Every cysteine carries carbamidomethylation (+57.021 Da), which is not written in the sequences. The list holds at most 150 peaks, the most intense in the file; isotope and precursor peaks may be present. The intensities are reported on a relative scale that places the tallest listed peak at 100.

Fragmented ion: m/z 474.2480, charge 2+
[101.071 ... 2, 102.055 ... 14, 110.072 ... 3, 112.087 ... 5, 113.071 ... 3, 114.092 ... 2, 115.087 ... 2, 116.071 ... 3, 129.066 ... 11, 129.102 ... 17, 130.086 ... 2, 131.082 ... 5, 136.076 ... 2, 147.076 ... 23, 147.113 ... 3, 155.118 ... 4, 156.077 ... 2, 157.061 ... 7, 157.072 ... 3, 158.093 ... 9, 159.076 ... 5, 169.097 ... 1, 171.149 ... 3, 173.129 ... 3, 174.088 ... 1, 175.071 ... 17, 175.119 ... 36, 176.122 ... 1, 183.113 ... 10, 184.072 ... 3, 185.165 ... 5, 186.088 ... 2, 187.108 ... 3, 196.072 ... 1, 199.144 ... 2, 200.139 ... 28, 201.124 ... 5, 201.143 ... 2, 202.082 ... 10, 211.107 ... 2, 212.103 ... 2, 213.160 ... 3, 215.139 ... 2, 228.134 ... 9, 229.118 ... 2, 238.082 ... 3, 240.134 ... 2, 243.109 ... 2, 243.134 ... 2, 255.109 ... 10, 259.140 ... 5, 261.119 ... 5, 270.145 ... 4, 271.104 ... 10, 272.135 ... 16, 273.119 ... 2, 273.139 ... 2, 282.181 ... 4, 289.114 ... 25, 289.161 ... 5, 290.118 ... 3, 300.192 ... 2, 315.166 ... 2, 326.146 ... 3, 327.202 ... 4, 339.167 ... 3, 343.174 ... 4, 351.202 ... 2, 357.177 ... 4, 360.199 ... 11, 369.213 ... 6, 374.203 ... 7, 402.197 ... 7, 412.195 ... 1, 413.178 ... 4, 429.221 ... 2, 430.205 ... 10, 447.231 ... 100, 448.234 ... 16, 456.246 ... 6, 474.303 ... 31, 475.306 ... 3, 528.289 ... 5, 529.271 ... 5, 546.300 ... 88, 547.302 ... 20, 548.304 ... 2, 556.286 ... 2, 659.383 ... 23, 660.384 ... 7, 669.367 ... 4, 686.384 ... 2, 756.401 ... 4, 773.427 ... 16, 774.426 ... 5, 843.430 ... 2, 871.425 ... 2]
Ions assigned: {"112.087": "Imm-R-NH3", "131.082": "int(SA-CO)", "147.076": "a(2)", "157.061": "b(2)-H2O", "158.093": "y(1)-NH3", "159.076": "int(SA)", "169.097": "int(VS-H2O)", "174.088": "int(SN-CO)", "175.071": "b(2)", "175.119": "y(1)", "176.122": "y(1)+i", "184.072": "int(SN-H2O)", "185.165": "int(LV-CO)", "186.088": "int(AN)", "187.108": "int(VS)", "200.139": "int(NL-CO)", "201.143": "int(NL-CO)+i", "202.082": "int(SN)", "213.160": "int(LV)", "228.134": "int(NL)", "255.109": "int(SAN-H2O)", "261.119": "a(3)", "271.104": "b(3)-H2O", "272.135": "y(2)-NH3", "273.119": "int(SAN)", "273.139": "y(2)-NH3+i", "282.181": "int(LVS-H2O)", "289.114": "b(3)", "289.161": "y(2)", "290.118": "b(3)+i", "300.192": "int(LVS)", "315.166": "int(SNL)", "327.202": "int(NLV)", "343.174": "y(3)-NH3", "360.199": "y(3)", "374.203": "a(4)", "402.197": "b(4)", "429.221": "y(4)-H2O", "430.205": "y(4)-NH3", "447.231": "y(4)", "448.234": "y(4)+i", "528.289": "y(5)-H2O", "529.271": "y(5)-NH3", "546.300": "y(5)", "547.302": "y(5)+i", "548.304": "y(5)+2i", "659.383": "y(6)", "660.384": "y(6)+i", "756.401": "y(7)-NH3", "773.427": "y(7)", "774.426": "y(7)+i", "843.430": "y(8)-NH3"}
First choice: SSNLVSANR
Match confidence: 0.99
Elemental formula: C37H66N14O15; Calculated mass: 946.4832 Da; Matched intensity: 75%; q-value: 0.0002; Stretches of unproven order: none

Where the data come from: Species of origin: Rattus norvegicus. Sample details: method: nanoLC-MS/MS, data-dependent acquisition, label-free. Enzymatic digestion was performed using trypsin.